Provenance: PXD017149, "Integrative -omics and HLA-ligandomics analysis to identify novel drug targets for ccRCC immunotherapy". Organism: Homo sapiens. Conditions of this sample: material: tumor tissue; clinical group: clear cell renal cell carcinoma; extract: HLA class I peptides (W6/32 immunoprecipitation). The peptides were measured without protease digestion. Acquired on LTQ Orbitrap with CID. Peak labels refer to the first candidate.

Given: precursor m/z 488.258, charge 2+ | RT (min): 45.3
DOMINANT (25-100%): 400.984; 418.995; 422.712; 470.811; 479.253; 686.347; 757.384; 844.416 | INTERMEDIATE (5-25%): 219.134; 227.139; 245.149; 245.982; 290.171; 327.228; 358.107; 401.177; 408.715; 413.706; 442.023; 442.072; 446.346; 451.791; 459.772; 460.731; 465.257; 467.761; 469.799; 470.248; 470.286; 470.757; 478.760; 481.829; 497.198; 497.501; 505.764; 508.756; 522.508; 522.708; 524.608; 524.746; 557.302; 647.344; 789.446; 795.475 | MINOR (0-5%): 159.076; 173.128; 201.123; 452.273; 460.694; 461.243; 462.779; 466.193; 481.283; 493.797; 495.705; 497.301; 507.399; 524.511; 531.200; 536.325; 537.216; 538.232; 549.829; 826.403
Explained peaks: 479.253: precursor-H2O 2+ | 757.384: b7 | 844.416: b8 | 686.347: b6 | 422.712: b8 2+ | 219.134: y2 | 413.706: b8-H2O 2+ | 290.171: y3 | 789.446: y7 | 557.302: b5 | 201.123: y2-H2O | 826.403: b8-H2O | 159.076: a2
Proposed peptides:
- GETRLEASL, firm, 99%
PTMs: none
Chemical formula: C40H70N12O16
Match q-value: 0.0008
Protein: Ectonucleotide pyrophosphatase/phosphodiesterase family member 3 (ENPP3, O14638)
Species: Homo sapiens
Stretches of unproven order: G1-E2, T3-L5